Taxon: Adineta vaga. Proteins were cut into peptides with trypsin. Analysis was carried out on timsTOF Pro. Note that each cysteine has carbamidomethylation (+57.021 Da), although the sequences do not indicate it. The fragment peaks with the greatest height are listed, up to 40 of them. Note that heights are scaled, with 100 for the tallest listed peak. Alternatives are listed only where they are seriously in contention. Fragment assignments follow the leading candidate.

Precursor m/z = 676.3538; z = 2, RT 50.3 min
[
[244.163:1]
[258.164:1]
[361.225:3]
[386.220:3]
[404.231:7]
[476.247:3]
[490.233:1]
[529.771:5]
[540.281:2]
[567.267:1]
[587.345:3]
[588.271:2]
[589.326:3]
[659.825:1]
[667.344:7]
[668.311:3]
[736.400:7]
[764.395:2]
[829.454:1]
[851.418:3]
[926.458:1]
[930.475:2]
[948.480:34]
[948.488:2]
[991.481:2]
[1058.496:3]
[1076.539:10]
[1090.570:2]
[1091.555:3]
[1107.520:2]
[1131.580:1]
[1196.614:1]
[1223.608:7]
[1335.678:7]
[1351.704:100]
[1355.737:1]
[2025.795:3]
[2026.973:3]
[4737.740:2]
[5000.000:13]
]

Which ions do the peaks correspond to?
361.23	y3 +SVR
476.25	y4 +D
589.33	y5 +I
736.40	y6 +F
851.42	y7 +D
948.48	y8 +P
1076.54	y9 +Q
1223.61	y10 +F
404.23	b3 +KFQ
991.48	b8
930.48	y8-H2O
529.77	y9-H2O 2+
258.16	b2-H2O
386.22	b3-H2O
667.34	p-H2O 2+
1351.70	p
588.27	int. PDFID

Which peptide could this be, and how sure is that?
KFQPDFIDSVR [99%]

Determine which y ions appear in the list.
y3, y4, y5, y6, y7, y8, y9 and y10.

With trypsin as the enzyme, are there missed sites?
1 missed: after K1.

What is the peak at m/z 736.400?
The annotation at m/z 736.400 is y6, which stands for the last 6 residues (FIDSVR), charge 1+.